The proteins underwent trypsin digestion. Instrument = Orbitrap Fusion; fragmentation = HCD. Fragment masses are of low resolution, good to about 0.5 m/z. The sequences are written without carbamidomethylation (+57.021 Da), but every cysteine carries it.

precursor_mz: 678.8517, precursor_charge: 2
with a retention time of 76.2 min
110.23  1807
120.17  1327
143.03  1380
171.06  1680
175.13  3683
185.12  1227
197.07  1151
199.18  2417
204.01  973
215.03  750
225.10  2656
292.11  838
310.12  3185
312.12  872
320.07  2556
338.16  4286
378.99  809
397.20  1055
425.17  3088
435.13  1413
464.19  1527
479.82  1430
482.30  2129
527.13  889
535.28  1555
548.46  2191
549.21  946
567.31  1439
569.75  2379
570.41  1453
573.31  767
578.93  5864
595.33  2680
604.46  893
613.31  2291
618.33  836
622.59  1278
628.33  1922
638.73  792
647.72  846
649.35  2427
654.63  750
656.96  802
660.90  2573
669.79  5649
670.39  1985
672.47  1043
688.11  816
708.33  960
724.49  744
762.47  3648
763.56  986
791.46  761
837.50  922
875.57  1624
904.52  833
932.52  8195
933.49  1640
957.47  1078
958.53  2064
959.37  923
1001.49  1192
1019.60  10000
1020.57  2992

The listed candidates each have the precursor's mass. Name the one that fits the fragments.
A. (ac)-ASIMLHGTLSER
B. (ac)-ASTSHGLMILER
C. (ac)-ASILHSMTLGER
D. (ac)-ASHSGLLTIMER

(D)
Matched b and y ions per candidate: 4 for A, 6 for B, 5 for C and 16 for D.

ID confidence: 99%
Peak identities: 110.23 imm H, 175.13 y1, 310.12 a3, 320.07 b3-H2O, 338.16 b3, 397.20 a4, 425.17 b4, 435.13 y3, 464.19 b5-H2O, 482.30 b5, 548.46 y4, 567.31 a6, 578.93 y10^2, 595.33 b6, 622.59 y11^2, 649.35 y5, 669.79 precursor-H2O^2, 708.33 b7, 762.47 y6, 763.56 y6 iso1, 791.46 b8-H2O, 875.57 y7, 904.52 b9-H2O, 932.52 y8, 933.49 y8 iso1, 1019.60 y9, 1020.57 y9 iso1